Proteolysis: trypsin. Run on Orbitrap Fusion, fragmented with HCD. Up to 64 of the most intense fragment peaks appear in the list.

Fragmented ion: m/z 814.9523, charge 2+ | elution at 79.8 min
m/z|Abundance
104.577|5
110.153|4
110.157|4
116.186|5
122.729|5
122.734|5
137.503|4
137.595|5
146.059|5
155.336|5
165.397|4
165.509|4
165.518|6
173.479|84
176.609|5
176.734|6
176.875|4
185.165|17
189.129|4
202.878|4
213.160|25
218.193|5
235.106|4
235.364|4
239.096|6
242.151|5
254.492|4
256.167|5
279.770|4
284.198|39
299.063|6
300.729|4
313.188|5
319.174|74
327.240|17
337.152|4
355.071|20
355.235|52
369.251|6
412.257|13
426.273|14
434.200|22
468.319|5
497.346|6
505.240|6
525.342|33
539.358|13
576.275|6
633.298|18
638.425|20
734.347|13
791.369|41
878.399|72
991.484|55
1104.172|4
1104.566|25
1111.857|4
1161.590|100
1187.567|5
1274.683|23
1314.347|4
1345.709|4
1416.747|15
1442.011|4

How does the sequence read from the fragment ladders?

The precursor m/z of 814.9523 at charge 2+ translates to a neutral mass of 1627.890 Da.

The y-ion series, read from the C-terminus, with a start of 19.018 (water plus a proton):
y ion 319.174: +300.156 = a gap that this step does not resolve
y ion 434.200: +115.026 = perhaps D
y ion 505.240: +71.040 = A
y ion 576.275: +71.035 = A
y ion 633.298: +57.023 = G
y ion 734.347: +101.049 = T
y ion 791.369: +57.022 = G
y ion 878.399: +87.030 = S
y ion 991.484: +113.085 = L/I
y ion 1104.566: +113.082 = L/I
y ion 1161.590: +57.024 = G
y ion 1274.683: +113.093 = L/I
y ion 1345.709: +71.026 = A
y ion 1416.747: +71.038 = A
Last y ion to whole peptide (MH+): 212.15 = a gap that fits L/I + V (order open)

Reading from the N-terminal end, the b series starts at a proton (1.007):
b2 213.160: +212.153 = a gap that fits L/I + V (order open)
b3 284.198: +71.038 = A
b4 355.235: +71.037 = A
b5 468.319: +113.084 = L/I
b6 525.342: +57.023 = G
b7 638.425: +113.083 = L/I

Result: [212.153]AALGLLSGTGAA[115.026][300.156], incomplete where a mass is shown. L is written for L/I.

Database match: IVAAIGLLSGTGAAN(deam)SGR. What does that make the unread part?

The gap of 212.153 is IV, calculated 212.152.
The gap of 115.026 is N(deam), calculated 115.027.
The gap of 300.156 is SGR, calculated 300.155.
Whole peptide: calculated 1627.889 Da, measured 1627.890.

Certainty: 0.99
Fragment ions: 1161.590 = y13, 319.174 = y3, 878.399 = y10, 991.484 = y11, 355.235 = b4, 791.369 = y9, 284.198 = b3, 525.342 = b6, 213.160 = b2, 1104.566 = y12, 1274.683 = y14, 434.200 = y4, 638.425 = b7, 633.298 = y7, 327.240 = a4, 185.165 = a2, 1416.747 = y16, 734.347 = y8, 497.346 = a6, 576.275 = y6, 505.240 = y5, 468.319 = b5, 242.151 = int. VAA, 256.167 = int. AAI, 313.188 = int. AAIG, 1345.709 = y15